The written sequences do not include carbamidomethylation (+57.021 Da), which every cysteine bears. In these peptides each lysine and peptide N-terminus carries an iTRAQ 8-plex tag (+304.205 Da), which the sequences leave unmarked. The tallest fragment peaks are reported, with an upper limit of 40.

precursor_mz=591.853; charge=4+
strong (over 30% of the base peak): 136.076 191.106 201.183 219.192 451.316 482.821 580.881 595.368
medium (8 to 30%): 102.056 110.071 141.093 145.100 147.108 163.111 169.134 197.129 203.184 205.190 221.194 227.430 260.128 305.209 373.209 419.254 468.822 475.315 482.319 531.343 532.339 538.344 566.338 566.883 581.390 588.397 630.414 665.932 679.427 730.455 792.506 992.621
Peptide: NLKPVVAEFYGSK
Confidence: 99%
Modifications: only the fixed ones
Chemical formula: C89[13C]21H178N25[15N]3O28
Bonds covered: 11 of 12
Taxon: Capra hircus
Precursor neutral mass: 2363.383 Da
Peptide ends: one end was not made by the enzyme
Fragment assignments: E immonium (102.056), Y immonium (136.076), int PV-CO (169.134), int PV (197.129), cleaved tag (305.209), b1 (419.254), y1 (451.316), b3^2+ (482.821), b4^2+ (531.343), b2 (532.339), y2 (538.344), b5^2+ (580.881), y3 (595.368), b6^2+ (630.414), b7^2+ (665.932), b8^2+ (730.455)

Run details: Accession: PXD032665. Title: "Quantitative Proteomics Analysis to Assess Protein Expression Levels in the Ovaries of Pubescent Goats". The material is from Capra hircus. The digesting enzyme was trypsin. Tandem mass spectra were obtained on Q Exactive HF.